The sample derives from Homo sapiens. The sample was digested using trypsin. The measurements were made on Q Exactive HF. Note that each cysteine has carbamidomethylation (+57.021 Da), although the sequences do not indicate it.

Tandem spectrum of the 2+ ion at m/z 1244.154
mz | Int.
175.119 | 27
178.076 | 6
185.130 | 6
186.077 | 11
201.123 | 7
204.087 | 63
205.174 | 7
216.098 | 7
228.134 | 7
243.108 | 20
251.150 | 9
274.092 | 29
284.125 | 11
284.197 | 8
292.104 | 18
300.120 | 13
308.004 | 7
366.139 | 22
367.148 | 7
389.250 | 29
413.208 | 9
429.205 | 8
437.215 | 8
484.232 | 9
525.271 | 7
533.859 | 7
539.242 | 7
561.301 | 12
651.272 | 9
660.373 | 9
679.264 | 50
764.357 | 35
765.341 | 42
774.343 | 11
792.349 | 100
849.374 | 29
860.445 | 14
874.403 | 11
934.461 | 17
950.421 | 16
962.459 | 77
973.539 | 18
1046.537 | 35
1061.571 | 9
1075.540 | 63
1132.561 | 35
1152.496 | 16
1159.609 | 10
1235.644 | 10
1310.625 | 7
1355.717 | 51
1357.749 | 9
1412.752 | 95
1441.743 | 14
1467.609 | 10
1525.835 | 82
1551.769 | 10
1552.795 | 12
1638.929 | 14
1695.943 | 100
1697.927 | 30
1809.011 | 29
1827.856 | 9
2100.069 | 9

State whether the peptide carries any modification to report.
No reportable modification.

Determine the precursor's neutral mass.
That works out to 2486.293 Da: (m/z − 1.00728) × 2.

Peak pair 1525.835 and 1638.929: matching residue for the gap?
They sit 113.094 apart, and that matches leucine or isoleucine (L/I) (residue mass 113.084).

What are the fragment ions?
175.119 -> y1, 251.150 -> int. HL, 284.125 -> b3, 284.197 -> int. LGI, 389.250 -> y3, 437.215 -> int. EHLG, 561.301 -> y5, 651.272 -> a6, 660.373 -> y6, 679.264 -> b6, 764.357 -> a7, 774.343 -> b7-H2O, 792.349 -> b7, 849.374 -> b8, 860.445 -> y8, 934.461 -> a9, 962.459 -> b9, 973.539 -> y18²⁺, 1046.537 -> y9, 1075.540 -> b10, 1132.561 -> b11, 1159.609 -> y10, 1235.644 -> prec-NH3²⁺, 1355.717 -> y12, 1412.752 -> y13, 1525.835 -> y14, 1638.929 -> y15, 1695.943 -> y16, 1809.011 -> y17

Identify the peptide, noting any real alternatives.
GPEEEHLGILGPVIWAEVGDTIR
Match probability: 99%
Also possible: nothing close

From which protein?
Ceruloplasmin (CP, P00450), residues 440 to 462.